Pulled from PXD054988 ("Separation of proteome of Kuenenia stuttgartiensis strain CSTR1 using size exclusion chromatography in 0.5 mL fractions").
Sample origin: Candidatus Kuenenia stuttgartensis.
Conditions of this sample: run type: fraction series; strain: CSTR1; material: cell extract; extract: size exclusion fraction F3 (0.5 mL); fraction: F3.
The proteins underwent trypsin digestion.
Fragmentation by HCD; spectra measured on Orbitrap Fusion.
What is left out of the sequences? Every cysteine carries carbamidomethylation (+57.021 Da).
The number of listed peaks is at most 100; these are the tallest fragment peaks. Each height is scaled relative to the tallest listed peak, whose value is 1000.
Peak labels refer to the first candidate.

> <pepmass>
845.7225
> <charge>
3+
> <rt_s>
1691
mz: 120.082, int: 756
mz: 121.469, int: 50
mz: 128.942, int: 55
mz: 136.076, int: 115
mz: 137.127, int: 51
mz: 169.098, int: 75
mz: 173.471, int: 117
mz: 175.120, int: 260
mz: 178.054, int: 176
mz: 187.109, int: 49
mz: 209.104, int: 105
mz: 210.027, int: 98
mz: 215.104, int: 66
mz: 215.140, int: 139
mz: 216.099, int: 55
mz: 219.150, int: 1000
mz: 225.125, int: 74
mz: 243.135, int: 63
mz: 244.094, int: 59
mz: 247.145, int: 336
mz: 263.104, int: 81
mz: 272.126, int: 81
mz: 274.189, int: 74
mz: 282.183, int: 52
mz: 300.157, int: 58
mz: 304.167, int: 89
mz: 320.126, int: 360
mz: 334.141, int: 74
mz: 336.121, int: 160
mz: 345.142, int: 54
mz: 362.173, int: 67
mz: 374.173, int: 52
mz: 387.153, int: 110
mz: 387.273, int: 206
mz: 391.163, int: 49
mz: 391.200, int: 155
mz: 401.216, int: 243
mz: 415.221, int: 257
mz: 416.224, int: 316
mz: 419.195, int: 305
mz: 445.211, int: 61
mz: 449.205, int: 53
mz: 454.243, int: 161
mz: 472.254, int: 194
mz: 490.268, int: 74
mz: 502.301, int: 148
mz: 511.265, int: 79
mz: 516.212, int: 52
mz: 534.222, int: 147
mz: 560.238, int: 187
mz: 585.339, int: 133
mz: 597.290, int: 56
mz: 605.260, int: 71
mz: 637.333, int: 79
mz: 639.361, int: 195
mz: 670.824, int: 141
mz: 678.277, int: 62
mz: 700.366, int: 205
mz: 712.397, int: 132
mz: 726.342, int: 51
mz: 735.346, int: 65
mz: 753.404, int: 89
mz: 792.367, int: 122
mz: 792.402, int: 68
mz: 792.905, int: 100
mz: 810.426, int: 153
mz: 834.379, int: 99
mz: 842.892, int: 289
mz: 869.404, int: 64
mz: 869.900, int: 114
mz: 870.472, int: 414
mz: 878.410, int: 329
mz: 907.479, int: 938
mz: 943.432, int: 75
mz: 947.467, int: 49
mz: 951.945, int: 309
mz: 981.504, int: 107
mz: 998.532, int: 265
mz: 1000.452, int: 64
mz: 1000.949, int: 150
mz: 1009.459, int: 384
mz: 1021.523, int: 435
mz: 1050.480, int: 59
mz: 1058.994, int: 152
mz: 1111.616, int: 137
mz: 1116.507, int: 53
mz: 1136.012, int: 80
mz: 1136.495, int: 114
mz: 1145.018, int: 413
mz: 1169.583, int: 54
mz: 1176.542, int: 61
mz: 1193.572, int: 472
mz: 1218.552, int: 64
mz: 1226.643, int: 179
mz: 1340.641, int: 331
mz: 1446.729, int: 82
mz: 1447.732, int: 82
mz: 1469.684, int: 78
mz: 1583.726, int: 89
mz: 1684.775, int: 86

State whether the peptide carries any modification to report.
No.

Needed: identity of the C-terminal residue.
Arginine (R).

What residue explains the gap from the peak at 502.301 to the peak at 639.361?
A gap of 137.060 fits histidine (H), residue mass 137.059.

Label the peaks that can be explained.
120.082 immonium F; 175.120 y1; 187.109 internal DV-CO; 215.104 internal DV; 216.099 internal TN; 219.150 a2; 244.094 internal NE; 247.145 b2; 263.104 internal DF; 272.126 internal GDV; 274.189 y2; 304.167 b3; 320.126 internal FGD; 334.141 internal DFA; 345.142 internal TNE; 362.173 internal VDF; 387.153 internal GDVD; 387.273 y3; 391.163 internal NEF; 391.200 a4; 419.195 b4; 454.243 y8^2; 502.301 y4; 511.265 y9^2; 597.290 y11^2; 639.361 y5; 670.824 y12^2; 726.342 y13-H2O^2; 735.346 y13^2; 753.404 y6; 792.367 y14^2; 810.426 y7; 834.379 y15-NH3^2; 842.892 y15^2; 869.404 y16-H2O^2; 869.900 y16-NH3^2; 878.410 y16^2; 907.479 y8; 943.432 y17-NH3^2; 951.945 y17^2; 1000.452 y18-H2O^2; 1000.949 y18-NH3^2; 1009.459 y18^2; 1021.523 y9; 1050.480 y19-NH3^2; 1058.994 y19^2; 1116.507 y20^2; 1136.012 y21-H2O^2; 1136.495 y21-NH3^2; 1145.018 y21^2; 1176.542 y11-NH3; 1193.572 y11; 1218.552 y22^2; 1340.641 y12; 1469.684 y13; 1583.726 y14; 1684.775 y15

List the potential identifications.
VFGDVDFATNEFGDNPGNHDLVR
Probability: 0.99

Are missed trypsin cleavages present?
Zero.